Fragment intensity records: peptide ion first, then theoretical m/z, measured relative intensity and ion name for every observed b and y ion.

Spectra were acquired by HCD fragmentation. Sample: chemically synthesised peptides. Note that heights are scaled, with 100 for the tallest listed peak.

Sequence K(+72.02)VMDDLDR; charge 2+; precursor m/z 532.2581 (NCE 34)
175.119	26	y1
290.146	2	y2
300.192	12	b2
403.230	16	y3
431.232	3	b3
518.257	20	y4
546.259	1	b4
633.284	16	y5
764.324	100	y6
863.393	28	y7

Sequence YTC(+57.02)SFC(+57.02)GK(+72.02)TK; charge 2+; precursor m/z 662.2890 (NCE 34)
147.113	16	y1
248.160	37	y2
265.118	50	b2
448.277	27	y3
505.298	100	y4

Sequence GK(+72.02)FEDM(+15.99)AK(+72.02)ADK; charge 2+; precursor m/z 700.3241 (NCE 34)
147.113	13	y1
258.145	100	b2
262.140	14	y2
333.177	29	y3
376.186	2	y6++
405.213	18	b3
533.293	21	y4
571.755	2	y9++
604.330	16	y5
649.283	1	b5
751.365	13	y6
866.392	28	y7
995.435	31	y8
1138.509	1	b9
1142.503	55	y9

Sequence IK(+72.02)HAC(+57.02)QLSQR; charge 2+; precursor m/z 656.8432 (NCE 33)
175.119	25	y1
303.178	22	y2
314.207	66	b2
451.266	100	b3
503.294	28	y4
631.352	44	y5

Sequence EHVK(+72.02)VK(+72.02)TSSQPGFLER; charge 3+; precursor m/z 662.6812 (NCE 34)
175.119	22	y1
267.109	10	b2
304.162	2	y2
359.698	22	y6++
366.177	8	b3
417.246	5	y3
433.243	7	b6++
483.766	3	b7++
564.314	4	y4
566.293	18	b4
621.336	17	y5
665.362	21	b5
718.388	100	y6
846.447	7	y7
865.478	13	b6
933.479	10	y8
966.525	6	b7
1020.511	8	y9
1053.557	2	b8
1121.559	6	y10

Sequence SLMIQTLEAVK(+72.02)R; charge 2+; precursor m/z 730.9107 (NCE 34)
175.119	28	y1
201.123	76	b2
332.164	50	b3
375.235	15	y2
445.248	5	b4
474.303	11	y3
545.341	34	y4
674.383	47	y5
787.467	40	y6
888.515	98	y7
1016.573	100	y8
1129.658	47	y9
1260.698	18	y10

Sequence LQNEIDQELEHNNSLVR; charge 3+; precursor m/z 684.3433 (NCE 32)
175.119	93	y1
242.150	93	b2
274.187	14	y2
356.193	14	b3
387.271	22	y3
420.228	18	y7++
474.303	10	y4
484.749	7	y8++
485.235	6	b4
588.346	7	y5
605.812	5	y10++
669.842	21	y11++
702.389	39	y6
713.346	4	b6
727.355	49	y12++
783.897	100	y13++
839.448	49	y7
848.418	26	y14++
905.440	97	y15++
968.491	55	y8
969.469	37	y16++
970.448	3	b8
1081.575	9	y9
1210.617	12	y10
1453.703	11	y12
1566.787	3	y13

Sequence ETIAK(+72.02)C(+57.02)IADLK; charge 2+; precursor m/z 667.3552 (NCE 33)
147.113	69	y1
231.098	69	b2
260.197	100	y2
344.182	19	b3
375.224	62	y3
415.219	8	b4
446.261	83	y4
559.345	51	y5
1074.514	14	b9

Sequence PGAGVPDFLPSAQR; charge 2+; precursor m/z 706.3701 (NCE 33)
155.081	9	b2
175.119	7	y1
226.119	15	b3
283.140	43	b4
303.178	1	y2
374.215	1	y3
382.208	19	b5
461.247	1	y4
515.769	2	y9++
558.299	13	y5
594.288	1	b7
629.333	1	y12++
671.383	3	y6
818.452	22	y7
854.441	1	b9
933.479	4	y8
1030.532	100	y9
1129.600	2	y10
1186.621	4	y11
1257.659	2	y12
1314.680	3	y13

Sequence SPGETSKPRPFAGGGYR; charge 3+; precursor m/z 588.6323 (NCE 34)
175.119	27	y1
185.092	16	b2
242.114	8	b3
371.156	6	b4
539.283	23	y10++
603.331	9	y11++
646.847	35	y12++
697.370	50	y13++
761.892	16	y14++
790.402	100	y15++
824.405	16	y8

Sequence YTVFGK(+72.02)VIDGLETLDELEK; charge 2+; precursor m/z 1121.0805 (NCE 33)
147.113	14	y1
265.118	46	b2
276.155	19	y2
364.187	22	b3
389.239	26	y3
511.255	8	b4
518.282	42	y4
568.277	9	b5
633.309	53	y5
746.393	32	y6
748.388	2	b13++
768.393	17	b6
837.446	1	y14++
847.441	49	y7
867.461	7	b7
939.491	2	y16++
976.483	37	y8
1089.567	11	y9
1095.572	3	b9
1146.589	91	y10
1152.594	2	b10
1261.616	92	y11
1374.700	100	y12
1473.768	63	y13
1673.884	11	y14
1730.906	27	y15
1877.974	11	y16
1977.043	1	y17

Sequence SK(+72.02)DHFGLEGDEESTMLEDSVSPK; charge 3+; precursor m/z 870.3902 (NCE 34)
147.113	22	y1
244.166	76	y2
288.155	10	b2
331.198	77	y3
403.182	8	b3
429.211	5	b7++
430.266	10	y4
493.733	12	b8++
517.298	31	y5
522.243	4	b9++
540.241	24	b4
579.757	28	b10++
632.325	41	y6
644.278	19	b11++
687.310	27	b5
708.799	8	b12++
744.331	33	b6
761.368	91	y7
857.415	50	b7
874.452	100	y8
986.458	60	b8
1005.492	57	y9
1043.479	19	b9
1106.540	32	y10
1158.506	66	b10
1193.572	38	y11
1287.549	33	b11
1322.614	14	y12
1416.591	21	b12
1503.623	5	b13

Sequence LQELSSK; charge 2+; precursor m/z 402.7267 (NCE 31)
147.113	18	y1
217.634	1	y4++
234.145	22	y2
242.150	43	b2
282.155	1	y5++
321.177	36	y3
346.185	7	y6++
371.193	12	b3
434.261	25	y4
484.277	1	b4
563.304	100	y5
658.341	1	b6
691.362	52	y6